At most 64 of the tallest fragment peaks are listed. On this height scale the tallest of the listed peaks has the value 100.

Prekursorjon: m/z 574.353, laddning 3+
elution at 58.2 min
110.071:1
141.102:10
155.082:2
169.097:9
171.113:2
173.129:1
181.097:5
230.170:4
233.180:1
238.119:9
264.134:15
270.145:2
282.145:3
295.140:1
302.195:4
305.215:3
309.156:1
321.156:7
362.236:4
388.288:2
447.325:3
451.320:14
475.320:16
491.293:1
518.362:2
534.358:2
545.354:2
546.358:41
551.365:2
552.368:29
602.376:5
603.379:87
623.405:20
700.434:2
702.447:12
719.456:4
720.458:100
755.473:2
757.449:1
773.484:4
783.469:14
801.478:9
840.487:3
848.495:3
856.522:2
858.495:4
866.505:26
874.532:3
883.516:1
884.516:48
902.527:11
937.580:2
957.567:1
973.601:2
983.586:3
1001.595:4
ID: [TMTpro]-GLAGPTTVPATK[TMTpro] (prob. 99%)
Modifications: a TMTpro tag on the N-terminus and a TMTpro tag on K12; Elemental formula: C65[13C]14H135N15[15N]4O22; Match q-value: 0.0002; Protein: Protein bassoon (Bsn, O88778); Organism: Rattus norvegicus; Neutral mass: 1720.037 Da
Ion assignments:
mz,ion
451.320,y1
552.368,y2
623.405,y3
720.458,y4
362.236,b1
475.320,b2
546.358,b3
603.379,b4
700.434,b5
801.478,b6
902.527,b7
1001.595,b8
534.358,y2-H2O
702.447,y4-H2O
783.469,b6-H2O
884.516,b7-H2O
983.586,b8-H2O
447.325,a2
518.362,a3
773.484,a6
874.532,a7
973.601,a8
141.102,int PA-CO
155.082,int GP
169.097,int PA
270.145,int PAT
305.215,whole tag

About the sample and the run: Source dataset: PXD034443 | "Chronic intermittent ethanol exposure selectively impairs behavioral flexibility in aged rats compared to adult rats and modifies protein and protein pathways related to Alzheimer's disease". The sample was taken from Rattus norvegicus. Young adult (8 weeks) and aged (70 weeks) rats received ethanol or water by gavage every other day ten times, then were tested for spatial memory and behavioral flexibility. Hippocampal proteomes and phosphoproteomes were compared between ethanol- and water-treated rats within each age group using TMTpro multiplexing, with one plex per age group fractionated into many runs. Sample details: material: hippocampus; time: young adult (8 weeks old at start); tmt mix: ethanol gavage and water gavage rats; fraction: 11. The proteins were cleaved with trypsin. The data come from Q Exactive HF.